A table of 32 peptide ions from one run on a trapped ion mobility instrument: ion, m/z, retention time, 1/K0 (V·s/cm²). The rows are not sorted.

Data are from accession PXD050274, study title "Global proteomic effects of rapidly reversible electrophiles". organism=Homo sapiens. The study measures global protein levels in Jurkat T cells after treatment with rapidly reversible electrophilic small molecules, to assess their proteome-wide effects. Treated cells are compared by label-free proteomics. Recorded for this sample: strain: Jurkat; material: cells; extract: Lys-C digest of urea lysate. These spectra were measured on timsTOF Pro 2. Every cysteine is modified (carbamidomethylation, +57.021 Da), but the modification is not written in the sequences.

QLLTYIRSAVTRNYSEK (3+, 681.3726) RT 32.9 min; 1/K0 = 0.900
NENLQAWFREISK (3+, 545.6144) RT 38.6 min; 1/K0 = 0.786
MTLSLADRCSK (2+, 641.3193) RT 23.9 min; 1/K0 = 0.964
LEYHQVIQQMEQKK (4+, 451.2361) RT 27.1 min; 1/K0 = 0.762
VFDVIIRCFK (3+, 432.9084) RT 36.6 min; 1/K0 = 0.754
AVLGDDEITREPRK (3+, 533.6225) RT 21.0 min; 1/K0 = 0.820
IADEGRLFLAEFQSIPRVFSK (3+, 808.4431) RT 45.9 min; 1/K0 = 1.032
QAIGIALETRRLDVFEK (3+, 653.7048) RT 35.0 min; 1/K0 = 0.910
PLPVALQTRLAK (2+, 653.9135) RT 29.6 min; 1/K0 = 0.981
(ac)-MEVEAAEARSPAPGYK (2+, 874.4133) RT 29.2 min; 1/K0 = 1.143
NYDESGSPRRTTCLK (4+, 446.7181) RT 15.6 min; 1/K0 = 0.775
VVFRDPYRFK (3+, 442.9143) RT 26.0 min; 1/K0 = 0.742
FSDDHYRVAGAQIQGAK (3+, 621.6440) RT 22.1 min; 1/K0 = 0.870
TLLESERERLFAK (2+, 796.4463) RT 29.1 min; 1/K0 = 1.064
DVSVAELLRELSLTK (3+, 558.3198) RT 49.9 min; 1/K0 = 0.792
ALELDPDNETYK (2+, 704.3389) RT 28.3 min; 1/K0 = 0.967
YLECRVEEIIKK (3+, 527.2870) RT 26.9 min; 1/K0 = 0.759
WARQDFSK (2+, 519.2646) RT 19.1 min; 1/K0 = 0.839
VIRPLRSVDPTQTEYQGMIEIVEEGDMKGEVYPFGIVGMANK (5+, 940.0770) RT 45.7 min; 1/K0 = 1.116
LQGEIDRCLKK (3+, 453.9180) RT 18.3 min; 1/K0 = 0.718
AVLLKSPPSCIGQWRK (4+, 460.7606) RT 28.3 min; 1/K0 = 0.758
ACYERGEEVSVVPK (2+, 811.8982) RT 22.6 min; 1/K0 = 1.105
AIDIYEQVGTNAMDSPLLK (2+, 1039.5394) RT 41.6 min; 1/K0 = 1.191
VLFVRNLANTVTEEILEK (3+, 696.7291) RT 45.3 min; 1/K0 = 0.932
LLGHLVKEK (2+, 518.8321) RT 18.6 min; 1/K0 = 0.885
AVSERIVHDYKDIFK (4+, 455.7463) RT 28.6 min; 1/K0 = 0.737
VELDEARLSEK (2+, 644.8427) RT 23.2 min; 1/K0 = 0.935
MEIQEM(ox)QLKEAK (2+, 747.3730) RT 21.5 min; 1/K0 = 1.023
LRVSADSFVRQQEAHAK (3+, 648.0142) RT 23.1 min; 1/K0 = 0.905
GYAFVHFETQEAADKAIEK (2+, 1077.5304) RT 30.2 min; 1/K0 = 1.235
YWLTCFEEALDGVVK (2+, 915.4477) RT 52.8 min; 1/K0 = 1.101
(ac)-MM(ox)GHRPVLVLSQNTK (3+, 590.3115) RT 27.8 min; 1/K0 = 0.864